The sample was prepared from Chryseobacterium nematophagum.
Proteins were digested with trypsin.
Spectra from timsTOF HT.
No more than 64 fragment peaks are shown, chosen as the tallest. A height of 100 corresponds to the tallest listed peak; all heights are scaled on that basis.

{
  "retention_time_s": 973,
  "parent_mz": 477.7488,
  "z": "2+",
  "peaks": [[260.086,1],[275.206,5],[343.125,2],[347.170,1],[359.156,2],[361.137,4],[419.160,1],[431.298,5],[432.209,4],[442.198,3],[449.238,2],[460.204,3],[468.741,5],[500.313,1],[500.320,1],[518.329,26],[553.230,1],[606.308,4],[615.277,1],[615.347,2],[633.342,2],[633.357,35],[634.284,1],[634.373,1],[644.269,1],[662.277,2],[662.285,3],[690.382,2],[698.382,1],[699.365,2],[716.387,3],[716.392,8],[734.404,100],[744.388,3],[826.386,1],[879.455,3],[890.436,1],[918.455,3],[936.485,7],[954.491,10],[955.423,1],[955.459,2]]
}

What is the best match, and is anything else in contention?
GYTDSGVKK
Estimated confidence: high, 99%

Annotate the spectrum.
y2 at 275.206; y4 at 431.298; y5 at 518.329; y6 at 633.357; y7 at 734.404; y8²⁺ at 449.238; y5-H2O at 500.320; y6-H2O at 615.347; y7-H2O at 716.392; y8-H2O at 879.455; b4-H2O at 419.160; b7-H2O at 662.277; precursor-H2O²⁺ at 468.741; precursor at 954.491; internal-DSG at 260.086; internal-DSGV at 359.156; internal-TDSG at 361.137

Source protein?
Uncharacterized protein (D1632_15940, A0A3M7LA08), residues 41 to 49.

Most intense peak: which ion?
m/z: 734.404 | Ion: y7 | Description: the last 7 residues (TDSGVKK), charge 1+